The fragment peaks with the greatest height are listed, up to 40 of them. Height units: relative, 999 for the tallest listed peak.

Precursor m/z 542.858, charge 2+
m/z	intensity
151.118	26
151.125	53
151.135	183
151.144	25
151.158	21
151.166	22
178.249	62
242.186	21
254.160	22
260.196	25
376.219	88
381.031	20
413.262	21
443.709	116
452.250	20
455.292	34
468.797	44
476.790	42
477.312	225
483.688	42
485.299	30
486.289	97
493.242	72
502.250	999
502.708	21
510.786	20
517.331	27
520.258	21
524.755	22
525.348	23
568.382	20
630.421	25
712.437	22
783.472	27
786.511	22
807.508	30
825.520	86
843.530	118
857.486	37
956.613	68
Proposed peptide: KLGGVIKEKL - high
Mods: none; Matched intensity: 26%; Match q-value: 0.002; Protein match: Nucleolar protein 58 (NOP58, Q9Y2X3); Taxon: Homo sapiens; Neutral mass: 1083.701 Da; Residues the ladder does not order: G4-V5, K7-E8
Peak identities: 260.196 -> y2; 517.331 -> y4; 630.421 -> y5; 786.511 -> y7; 843.530 -> y8; 956.613 -> y9; 242.186 -> b2; 455.292 -> b5; 568.382 -> b6; 825.520 -> b8; 413.262 -> b8++; 477.312 -> b9++; 807.508 -> b8-H2O; 468.797 -> b9-NH3++

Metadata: The sample material stems from Homo sapiens. Sample conditions: material: CD34-enriched hematopoietic progenitor cells from mobilized blood; clinical group: benign (no hematological malignancy); extract: HLA class I peptides (W6/32 immunoaffinity); method: nano-LC-MS/MS, Orbitrap Fusion Lumos, CID, positive. Enzyme: none (no digestion step). Dissociation method: CID.